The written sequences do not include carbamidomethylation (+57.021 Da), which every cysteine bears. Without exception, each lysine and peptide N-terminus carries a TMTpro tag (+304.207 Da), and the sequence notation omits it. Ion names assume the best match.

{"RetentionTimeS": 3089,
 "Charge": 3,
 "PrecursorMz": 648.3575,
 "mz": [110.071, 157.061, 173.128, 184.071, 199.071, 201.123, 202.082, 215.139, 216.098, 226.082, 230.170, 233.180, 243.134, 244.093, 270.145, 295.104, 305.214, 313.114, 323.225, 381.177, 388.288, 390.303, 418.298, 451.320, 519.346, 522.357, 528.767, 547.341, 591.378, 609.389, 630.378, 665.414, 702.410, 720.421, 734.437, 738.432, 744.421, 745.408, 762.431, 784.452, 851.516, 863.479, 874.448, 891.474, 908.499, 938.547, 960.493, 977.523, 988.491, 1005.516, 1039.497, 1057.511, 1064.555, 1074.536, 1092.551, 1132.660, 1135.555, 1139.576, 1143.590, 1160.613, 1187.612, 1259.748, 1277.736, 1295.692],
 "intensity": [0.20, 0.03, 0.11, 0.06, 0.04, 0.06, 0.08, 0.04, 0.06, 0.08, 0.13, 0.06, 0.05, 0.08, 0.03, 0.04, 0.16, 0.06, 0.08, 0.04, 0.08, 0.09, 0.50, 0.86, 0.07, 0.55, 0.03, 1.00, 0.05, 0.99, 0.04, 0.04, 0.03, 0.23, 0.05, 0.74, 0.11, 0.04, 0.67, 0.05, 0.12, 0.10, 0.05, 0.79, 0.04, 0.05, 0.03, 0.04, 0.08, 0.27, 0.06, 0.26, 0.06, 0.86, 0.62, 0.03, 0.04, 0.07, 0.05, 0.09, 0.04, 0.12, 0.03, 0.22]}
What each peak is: 173.128 (int SL-CO), 184.071 (int NS-H2O), 201.123 (int SL), 202.082 (int NS), 215.139 (int LE-CO), 216.098 (int TN), 226.082 (int NE-H2O), 243.134 (int LE), 244.093 (int NE), 305.214 (intact tag), 390.303 (a1), 418.298 (b1), 451.320 (y1), 519.346 (a2), 522.357 (y2), 547.341 (b2), 591.378 (y3-H2O), 609.389 (y3), 630.378 (b3-H2O), 720.421 (y4-H2O), 734.437 (a4), 738.432 (y4), 744.421 (b4-H2O), 745.408 (b4-NH3), 762.431 (b4), 851.516 (y5), 863.479 (a5), 874.448 (b5-NH3), 891.474 (b5), 938.547 (y6), 977.523 (a6), 988.491 (b6-NH3), 1005.516 (b6), 1064.555 (a7), 1074.536 (b7-H2O), 1092.551 (b7), 1187.612 (b8-H2O)
Proposed sequence: IETNENSLESAK (prob. 99%)
Modified residues: only the fixed ones; Elemental formula: C70[13C]14H141N17[15N]4O30; Mass error: +0.1 ppm; Matched intensity: 83%; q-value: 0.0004; Precursor neutral mass: 1942.051 Da; Residues whose order the peaks leave open: T3-N4

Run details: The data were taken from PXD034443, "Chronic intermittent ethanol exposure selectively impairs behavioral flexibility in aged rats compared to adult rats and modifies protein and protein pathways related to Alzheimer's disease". The origin of the sample is Rattus norvegicus. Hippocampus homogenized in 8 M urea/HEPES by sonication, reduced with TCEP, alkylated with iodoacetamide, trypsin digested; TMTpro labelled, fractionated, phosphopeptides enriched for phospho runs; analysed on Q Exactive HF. Sample conditions: material: hippocampus; time: young adult (8 weeks old at start); tmt mix: ethanol gavage and water gavage rats; fraction: 18. Digestion was done with trypsin. The instrument was Q Exactive HF.